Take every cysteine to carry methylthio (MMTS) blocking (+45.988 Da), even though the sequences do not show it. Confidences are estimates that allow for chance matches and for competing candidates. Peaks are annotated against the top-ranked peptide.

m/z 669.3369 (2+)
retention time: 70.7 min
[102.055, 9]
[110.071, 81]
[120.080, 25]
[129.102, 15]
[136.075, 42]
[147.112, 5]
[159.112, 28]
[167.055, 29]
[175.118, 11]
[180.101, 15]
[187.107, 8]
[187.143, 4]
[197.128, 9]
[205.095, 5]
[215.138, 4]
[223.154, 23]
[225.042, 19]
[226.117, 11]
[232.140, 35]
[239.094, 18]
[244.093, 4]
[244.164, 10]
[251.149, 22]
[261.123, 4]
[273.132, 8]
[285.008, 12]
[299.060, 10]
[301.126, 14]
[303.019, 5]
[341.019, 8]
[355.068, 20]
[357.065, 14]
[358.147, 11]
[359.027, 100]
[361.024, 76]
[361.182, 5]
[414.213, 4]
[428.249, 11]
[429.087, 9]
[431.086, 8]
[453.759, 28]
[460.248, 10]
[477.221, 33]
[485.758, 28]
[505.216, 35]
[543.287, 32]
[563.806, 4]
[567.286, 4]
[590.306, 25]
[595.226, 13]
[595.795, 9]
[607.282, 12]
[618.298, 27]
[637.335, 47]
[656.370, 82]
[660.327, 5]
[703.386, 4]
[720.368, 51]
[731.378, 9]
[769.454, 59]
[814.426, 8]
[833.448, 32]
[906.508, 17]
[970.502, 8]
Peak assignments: 175.118 y(1), 232.140 y(2), 361.182 y(3), 460.248 y(4), 607.282 y(5), 720.368 y(6), 833.448 y(7), 970.502 y(8), 485.758 y(8)++, 567.286 y(9)++, 595.795 y(10)++, 205.095 b(2), 505.216 b(4), 618.298 b(5), 731.378 b(6), 543.287 y(5)-CH4SO, 656.370 y(6)-CH4SO, 769.454 y(7)-CH4SO, 906.508 y(8)-CH4SO, 453.759 y(8)-CH4SO++, 477.221 a(4), 590.306 a(5), 703.386 a(6), 637.335 parent-CH4SO++, 660.327 parent-H2O++, 358.147 int. GYH, 414.213 int. YHI, 102.055 immonium E, 110.071 immonium H, 120.080 immonium F, 136.075 immonium Y
Interpretation: FGYHIIM(ox)VEGR [99%]
Modified residues: oxidation on M7
Chemical formula: C61H92N16O16S
Matched intensity: 59%
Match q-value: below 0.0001
Source protein: Peptidyl-prolyl cis-trans isomerase NIMA-interacting 4 (PIN4, Q9Y237)
Organism: Homo sapiens
Neutral mass: 1336.659 Da
Residues the ladder does not order: none

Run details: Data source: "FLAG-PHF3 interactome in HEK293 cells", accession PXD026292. Organism(s): Homo sapiens. Experimental condition: strain: HEK293T; material: cells (anti-FLAG immunoprecipitate); time: 48 h after transfection; extract: glycine eluate, trypsin digest. Protease for the digest: trypsin. MS2 spectra: HCD, acquired on Q Exactive.